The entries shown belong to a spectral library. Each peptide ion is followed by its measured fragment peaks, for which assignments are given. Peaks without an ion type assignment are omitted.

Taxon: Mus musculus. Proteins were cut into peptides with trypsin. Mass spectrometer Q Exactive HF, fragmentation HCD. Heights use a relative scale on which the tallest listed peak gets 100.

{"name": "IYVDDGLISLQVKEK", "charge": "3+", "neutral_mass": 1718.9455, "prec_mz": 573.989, "masses": [129.102, 130.087, 136.075, 147.112, 249.159, 258.144, 276.154, 277.154, 286.139, 288.082, 329.181, 401.166, 404.251, 503.318, 615.359, 631.374, 672.873, 722.404, 744.462, 803.939, 831.492, 944.576, 1114.674, 1344.730], "heights": [51.89, 20.65, 100.00, 28.20, 79.97, 11.13, 10.29, 29.43, 13.18, 22.18, 9.92, 26.46, 15.47, 12.08, 11.97, 19.04, 12.48, 21.16, 16.37, 9.57, 81.23, 56.98, 10.94, 19.72], "label": ["y1-H2O", "y1-NH3", "Imm-Y", "y1", "a2", "y2-H2O", "y2", "b2", "int(DGL)", "int(DDG)", "int(SLQ)", "int(DDGL)", "y3", "y4", "y11++", "y5", "y12++", "y13++", "y6", "y14++", "y7", "y8", "y10", "y12"]}
Certainty: very strong, 99%

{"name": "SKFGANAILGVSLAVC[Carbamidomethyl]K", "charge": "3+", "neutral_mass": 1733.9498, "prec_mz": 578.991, "masses": [120.081, 129.102, 130.086, 147.113, 307.143, 406.211, 477.251, 590.333, 676.340, 677.362, 789.426, 833.454, 946.550, 959.522], "heights": [100.00, 70.80, 11.16, 15.67, 34.23, 14.03, 25.27, 10.90, 22.57, 45.70, 14.86, 38.04, 16.33, 10.10], "label": ["Imm-F", "y1-H2O", "y1-NH3", "y1", "y2", "y3", "y4", "y5", "b7", "y6", "b8", "y8", "y9", "b10"]}
Certainty: very strong, 98%

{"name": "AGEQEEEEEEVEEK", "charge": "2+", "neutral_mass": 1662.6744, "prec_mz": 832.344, "masses": [129.066, 129.102, 147.113, 187.071, 230.113, 240.097, 241.082, 258.108, 258.145, 259.092, 276.154, 315.127, 369.139, 370.125, 387.185, 388.132, 405.198, 497.197, 504.266, 515.209, 633.314, 694.787, 762.348, 891.393, 1002.423, 1020.435, 1131.467, 1132.464, 1149.475, 1260.506, 1278.519, 1389.548], "heights": [25.34, 41.50, 26.28, 25.66, 22.07, 41.54, 35.13, 86.58, 33.91, 32.50, 31.65, 13.23, 19.33, 17.85, 41.84, 12.82, 50.47, 12.66, 43.01, 19.63, 14.42, 21.94, 48.16, 70.30, 24.70, 62.95, 16.24, 19.70, 100.00, 26.58, 69.66, 24.66], "label": ["b2", "y1-H2O", "y1", "int(GE)", "a3", "b3-H2O", "int(EE-H2O)", "b3", "y2-H2O", "int(EE)", "y2", "int(GEQ)", "b4-NH3", "int(EEE-H2O)", "y3-H2O", "int(EEE)", "y3", "b5-H2O", "y4", "b5", "y5", "y11-H2O++", "y6", "y7", "y8-H2O", "y8", "y9-H2O", "y9-H2O M+1", "y9", "y10-H2O", "y10", "y11-NH3"]}
Certainty: very strong, 99%

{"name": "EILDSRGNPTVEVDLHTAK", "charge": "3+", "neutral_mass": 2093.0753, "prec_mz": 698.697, "masses": [147.113, 201.123, 215.139, 218.149, 225.124, 229.118, 243.134, 319.197, 338.208, 415.204, 438.245, 447.738, 456.256, 533.267, 551.333, 569.342, 684.374, 783.436, 803.424, 812.427, 867.432, 869.939, 885.442, 894.468, 912.478, 917.476, 926.482, 993.537, 1011.546, 1065.531, 1083.541, 1112.601, 1182.612, 1209.658], "heights": [7.23, 6.87, 100.00, 6.46, 8.96, 10.16, 25.45, 15.89, 7.57, 8.42, 8.12, 5.70, 18.49, 8.22, 5.54, 27.28, 29.62, 32.69, 6.35, 19.38, 58.03, 16.97, 33.47, 16.04, 65.05, 10.26, 44.00, 5.86, 50.34, 19.33, 9.42, 7.57, 5.26, 5.91], "label": ["y1", "y2-NH3", "a2", "y2", "b2-H2O", "int(LD)", "b2", "y3", "b3-H2O", "int(SRGN)", "y4-H2O", "y8-H2O++", "y4", "b10-H2O++", "y5-H2O", "y5", "y6", "y7", "y15-H2O++", "y15++", "b8-H2O", "y16++", "b8", "y8-H2O", "y8", "y17-H2O++", "y17++", "y9-H2O", "y9", "b10-H2O", "b10", "y10", "b11", "y11"]}
Certainty: very strong, 99%

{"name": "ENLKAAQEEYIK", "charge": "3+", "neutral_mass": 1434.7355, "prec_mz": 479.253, "masses": [101.071, 102.055, 129.102, 130.087, 136.076, 147.113, 260.197, 423.259, 534.291, 538.297, 540.293, 552.306, 609.335, 681.346, 792.375, 951.479], "heights": [14.18, 18.43, 100.00, 26.93, 68.07, 48.66, 20.26, 13.93, 9.63, 29.08, 11.62, 8.63, 19.38, 29.37, 20.00, 12.89], "label": ["Imm-Q", "a1", "y1-H2O", "y1-NH3", "Imm-Y", "y1", "y2", "y3", "y4-H2O", "b5-H2O", "y9++", "y4", "b6-H2O", "y5", "y6-NH3", "y8"]}
Certainty: very strong, 99%